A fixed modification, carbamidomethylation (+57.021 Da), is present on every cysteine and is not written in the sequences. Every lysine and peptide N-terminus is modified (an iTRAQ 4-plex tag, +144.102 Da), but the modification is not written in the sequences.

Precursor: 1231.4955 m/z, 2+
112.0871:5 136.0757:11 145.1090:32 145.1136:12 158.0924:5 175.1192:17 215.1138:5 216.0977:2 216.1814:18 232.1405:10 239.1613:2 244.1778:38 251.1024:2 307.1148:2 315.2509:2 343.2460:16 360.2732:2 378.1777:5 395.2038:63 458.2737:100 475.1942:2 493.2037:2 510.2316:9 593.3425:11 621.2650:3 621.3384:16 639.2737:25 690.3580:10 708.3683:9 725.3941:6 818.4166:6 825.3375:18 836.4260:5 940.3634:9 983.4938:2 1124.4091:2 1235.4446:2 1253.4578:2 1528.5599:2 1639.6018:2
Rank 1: VVDYSQFQES[Phospho]DDADEDYGR (99%)
Chemical formula: C98[13C]3H145N25[15N]O44P
Theoretical neutral mass: 2460.9717 Da
Precursor error: +1.9 ppm
Backbone bonds with an ion: 14 of 18
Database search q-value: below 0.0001
From protein: Nuclear ubiquitous casein and cyclin-dependent kinase substrate 1 (Nucks1, Q80XU3)
Protein positions: 10-28
Observed mass: 2460.976 Da
Labelled peaks:
112.0871  Imm-R-17
136.0757  Imm-Y
145.1090  cleaved tag
158.0924  y1-17
175.1192  y1
215.1138  y2-17
216.0977  internal-SQ
216.1814  a1
232.1405  y2
244.1778  b1
251.1024  internal-YS
315.2509  a2
343.2460  b2
378.1777  y3-17
395.2038  y3
458.2737  b3
493.2037  y4-17
510.2316  y4
593.3425  a4
621.2650  y5-18
621.3384  b4
639.2737  y5
690.3580  b5-18
708.3683  b5
818.4166  b6-18
825.3375  y7
836.4260  b6
940.3634  y8
983.4938  b7
1124.4091  y10-98
1253.4578  y11-98

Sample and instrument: Source species: Mus musculus. The sample: material: primary astrocytes; extract: singly phosphorylated peptides; fraction: 2. Enzyme used for proteolysis: trypsin. What were the spectra measured on? Q Exactive.